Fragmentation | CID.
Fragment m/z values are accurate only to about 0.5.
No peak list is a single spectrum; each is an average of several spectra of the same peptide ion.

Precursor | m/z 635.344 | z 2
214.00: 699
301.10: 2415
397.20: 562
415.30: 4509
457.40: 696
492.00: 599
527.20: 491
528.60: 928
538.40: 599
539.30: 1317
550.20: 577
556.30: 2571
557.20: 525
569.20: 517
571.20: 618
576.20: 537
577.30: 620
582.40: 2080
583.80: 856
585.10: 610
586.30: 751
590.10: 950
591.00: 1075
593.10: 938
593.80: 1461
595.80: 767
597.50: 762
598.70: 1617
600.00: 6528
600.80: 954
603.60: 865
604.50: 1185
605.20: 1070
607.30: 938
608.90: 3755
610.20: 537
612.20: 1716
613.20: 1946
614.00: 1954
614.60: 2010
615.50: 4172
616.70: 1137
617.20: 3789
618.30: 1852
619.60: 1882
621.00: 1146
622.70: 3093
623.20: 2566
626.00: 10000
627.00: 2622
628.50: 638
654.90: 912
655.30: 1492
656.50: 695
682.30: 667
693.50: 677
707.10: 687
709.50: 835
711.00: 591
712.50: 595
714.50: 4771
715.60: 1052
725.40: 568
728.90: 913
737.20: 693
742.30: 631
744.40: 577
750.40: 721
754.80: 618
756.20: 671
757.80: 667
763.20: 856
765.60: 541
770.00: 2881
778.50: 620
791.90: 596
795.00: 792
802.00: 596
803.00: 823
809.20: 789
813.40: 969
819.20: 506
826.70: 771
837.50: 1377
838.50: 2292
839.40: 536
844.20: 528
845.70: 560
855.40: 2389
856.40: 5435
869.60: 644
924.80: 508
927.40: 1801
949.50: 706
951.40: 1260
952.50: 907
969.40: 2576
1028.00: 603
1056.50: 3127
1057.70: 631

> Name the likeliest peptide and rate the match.
1. NVENVVSLNPGK (confidence 99%)

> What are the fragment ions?
214.00: b2; 301.10: y3; 397.20: y4-H2O; 415.30: y4; 539.30: b5-NH3; 556.30: b5; 557.20: b5 iso1; 615.50: y6; 626.00: precursor-H2O^2+; 655.30: b6; 714.50: y7; 715.60: y7 iso1; 725.40: b7-NH3; 742.30: b7; 813.40: y8; 837.50: b8-H2O; 855.40: b8; 927.40: y9; 951.40: b9-H2O; 952.50: b9-H2O iso1; 969.40: b9; 1056.50: y10; 1057.70: y10 iso1